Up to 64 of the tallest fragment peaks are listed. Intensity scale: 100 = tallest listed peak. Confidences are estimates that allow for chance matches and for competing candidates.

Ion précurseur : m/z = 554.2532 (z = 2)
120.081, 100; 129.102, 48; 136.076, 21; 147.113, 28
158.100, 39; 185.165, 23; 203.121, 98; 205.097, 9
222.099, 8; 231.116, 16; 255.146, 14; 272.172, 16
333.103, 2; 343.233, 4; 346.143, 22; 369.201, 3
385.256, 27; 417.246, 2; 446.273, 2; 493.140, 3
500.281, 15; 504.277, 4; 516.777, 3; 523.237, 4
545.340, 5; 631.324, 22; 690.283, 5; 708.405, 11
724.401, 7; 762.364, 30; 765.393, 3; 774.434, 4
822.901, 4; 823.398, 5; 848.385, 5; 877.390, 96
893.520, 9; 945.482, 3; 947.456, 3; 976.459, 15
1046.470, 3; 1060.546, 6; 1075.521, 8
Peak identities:
- 272.172: y2 +PR
- 385.256: y3 +L
- 500.281: y4 +D
- 631.324: y5 +M
- 762.364: y6 +M
- 877.390: y7 +D
- 976.459: y8 +V
- 231.116: b2 +MV
- 346.143: b3 +D
- 255.146: y2-NH3
- 203.121: a2
- 493.140: int. DMMD
Potential peptides: {"MVDMMDLPR": "very high, 99%"}
Formula: C45H78N12O14S3
Calculated monoisotopic mass: 1106.4923 Da
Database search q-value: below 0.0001
Protein: Replication protein A 14 kDa subunit (RPA3, P35244)
Protein positions: 1-9

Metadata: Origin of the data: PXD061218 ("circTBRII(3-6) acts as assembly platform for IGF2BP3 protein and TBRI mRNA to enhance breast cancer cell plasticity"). The sample analysed here came from Homo sapiens. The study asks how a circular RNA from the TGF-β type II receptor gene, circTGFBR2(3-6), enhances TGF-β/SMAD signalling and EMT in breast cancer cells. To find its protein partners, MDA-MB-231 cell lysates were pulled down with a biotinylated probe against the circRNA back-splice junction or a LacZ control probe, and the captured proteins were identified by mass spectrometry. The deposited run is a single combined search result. Proteins were subjected to digestion with trypsin. Instrument: Orbitrap Exploris 480 (fragmentation by HCD).